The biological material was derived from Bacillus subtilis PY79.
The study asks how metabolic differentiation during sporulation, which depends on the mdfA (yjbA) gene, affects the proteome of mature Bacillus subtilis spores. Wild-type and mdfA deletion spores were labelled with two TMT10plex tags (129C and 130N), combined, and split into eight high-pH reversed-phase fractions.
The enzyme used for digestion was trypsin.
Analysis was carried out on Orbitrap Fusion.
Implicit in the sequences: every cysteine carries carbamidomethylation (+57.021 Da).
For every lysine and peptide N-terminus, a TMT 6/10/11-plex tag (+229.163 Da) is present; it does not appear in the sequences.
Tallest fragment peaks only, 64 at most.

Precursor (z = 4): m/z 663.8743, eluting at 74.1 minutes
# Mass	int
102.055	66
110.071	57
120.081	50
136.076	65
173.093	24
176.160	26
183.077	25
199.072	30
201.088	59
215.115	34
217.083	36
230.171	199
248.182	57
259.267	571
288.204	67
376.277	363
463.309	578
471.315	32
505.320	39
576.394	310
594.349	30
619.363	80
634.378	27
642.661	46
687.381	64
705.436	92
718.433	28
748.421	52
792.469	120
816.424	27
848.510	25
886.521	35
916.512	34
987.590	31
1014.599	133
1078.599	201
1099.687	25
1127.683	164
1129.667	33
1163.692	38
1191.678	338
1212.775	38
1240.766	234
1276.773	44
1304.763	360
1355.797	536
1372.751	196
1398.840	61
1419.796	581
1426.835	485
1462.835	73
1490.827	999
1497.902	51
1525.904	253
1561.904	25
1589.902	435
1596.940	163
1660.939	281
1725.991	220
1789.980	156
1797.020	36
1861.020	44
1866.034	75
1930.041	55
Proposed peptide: M[Oxidation]NKTELIN[Deamidated]AVAEASELSK - 98%
Modifications: oxidation on M1 and deamidation on N8
Chemical formula: C106[13C]12H201N24[15N]3O38S
Calculated monoisotopic mass: 2651.4660 Da
Error: +0.8 ppm
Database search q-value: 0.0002
From protein: DNA-binding protein HU 1 (hbs, P08821)
Residues: 1-18
Measured neutral mass: 2651.468 Da
Residues the ladder does not order: M1-K3, T4-E5
Explained peaks: 1490.827 b9; 1419.796 b8; 463.309 y2; 1355.797 b8-CH4SO; 1426.835 b9-CH4SO; 1589.902 b10; 376.277 y1; 1304.763 b7; 1191.678 b6; 576.394 y3; 1660.939 b11; 1525.904 b10-CH4SO; 1240.766 b7-CH4SO; 1725.991 b12-CH4SO; 1078.599 b5; 230.171 cleaved tag; 1127.683 b6-CH4SO; 1596.940 b11-CH4SO; 1789.980 b12; 1014.599 b5-CH4SO; 792.469 y5; 705.436 y4; 1462.835 a9; 102.055 imm. E; 201.088 internal AE; 1930.041 b14-H2O; 1861.020 b13; 1276.773 a7; 1163.692 a6; 217.083 internal SE; 1797.020 b13-CH4SO; 199.072 internal SE-H2O; 1561.904 a10; 848.510 b3; 183.077 internal AE-H2O; 173.093 internal AE-CO